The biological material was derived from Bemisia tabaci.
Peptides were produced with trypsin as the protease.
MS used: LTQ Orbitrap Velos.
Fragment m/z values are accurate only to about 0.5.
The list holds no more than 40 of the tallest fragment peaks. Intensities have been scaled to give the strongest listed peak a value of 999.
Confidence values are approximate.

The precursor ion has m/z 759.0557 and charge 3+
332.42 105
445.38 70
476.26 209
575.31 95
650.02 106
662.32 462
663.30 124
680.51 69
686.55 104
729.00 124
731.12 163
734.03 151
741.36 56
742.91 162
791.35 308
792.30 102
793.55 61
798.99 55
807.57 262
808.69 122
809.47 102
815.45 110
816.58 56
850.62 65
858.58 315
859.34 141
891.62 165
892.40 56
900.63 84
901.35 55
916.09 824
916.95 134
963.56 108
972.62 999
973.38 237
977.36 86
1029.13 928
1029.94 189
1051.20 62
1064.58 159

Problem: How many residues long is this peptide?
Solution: 19 residues long.

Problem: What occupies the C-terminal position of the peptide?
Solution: R, that is, arginine.

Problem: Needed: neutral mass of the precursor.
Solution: 2274.145 Da; that is (m/z − 1.00728) times 3.

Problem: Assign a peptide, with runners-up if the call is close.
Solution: FAILDVRPALDSWESVWDR
Probability: 99%

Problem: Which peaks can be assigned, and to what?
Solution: 972.62 (y16++), 1029.13 (y17++), 916.09 (y15++), 662.32 (y5), 858.58 (y14++), 791.35 (y6), 807.57 (b14++), 476.26 (y3), 891.62 (b16-H2O++), 731.12 (y12++), 742.91 (b13++), 1064.58 (y8 or y18++), 734.03 (b13-H2O++), 663.30 (y5 M+1), 815.45 (b7), 963.56 (y16-H2O++), 650.02 (b12++), 686.55 (y17+++), 792.30 (y6 M+1), 575.31 (y4), 977.36 (y7), 900.63 (b16++), 445.38 (b4), 1051.20 (b18++), 816.58 (b7 M+1)

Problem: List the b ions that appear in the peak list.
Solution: b4, b7, b12, b13, b14, b16 and b18.